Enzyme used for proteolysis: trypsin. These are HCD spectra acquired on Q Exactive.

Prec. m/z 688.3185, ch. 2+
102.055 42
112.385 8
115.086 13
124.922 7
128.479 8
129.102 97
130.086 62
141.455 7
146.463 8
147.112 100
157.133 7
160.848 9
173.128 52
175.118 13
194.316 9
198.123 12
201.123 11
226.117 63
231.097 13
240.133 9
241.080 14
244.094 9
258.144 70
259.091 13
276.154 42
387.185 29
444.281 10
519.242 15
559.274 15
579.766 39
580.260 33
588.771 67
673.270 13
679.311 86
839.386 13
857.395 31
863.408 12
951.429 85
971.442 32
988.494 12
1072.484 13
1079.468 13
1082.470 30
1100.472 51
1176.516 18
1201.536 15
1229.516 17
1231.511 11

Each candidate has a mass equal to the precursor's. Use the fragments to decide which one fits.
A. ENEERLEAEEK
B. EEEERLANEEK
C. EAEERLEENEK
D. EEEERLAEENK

(B)
b and y ions matched to peaks: 6 for A, 11 for B, 6 for C and 8 for D.

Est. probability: 0.99
Peak identities: 147.112 = y(1), 276.154 = y(2), 519.242 = y(4), 988.494 = y(8), 559.274 = y(9) 2+, 259.091 = b(2), 673.270 = b(5), 857.395 = b(7), 971.442 = b(8), 1100.472 = b(9), 1229.516 = b(10), 129.102 = y(1)-H2O, 130.086 = y(1)-NH3, 258.144 = y(2)-H2O, 387.185 = y(3)-H2O, 241.080 = b(2)-H2O, 839.386 = b(7)-H2O, 1082.470 = b(9)-H2O, 102.055 = a(1), 231.097 = a(2), 1072.484 = a(9), 679.311 = p-H2O 2+, 244.094 = int NE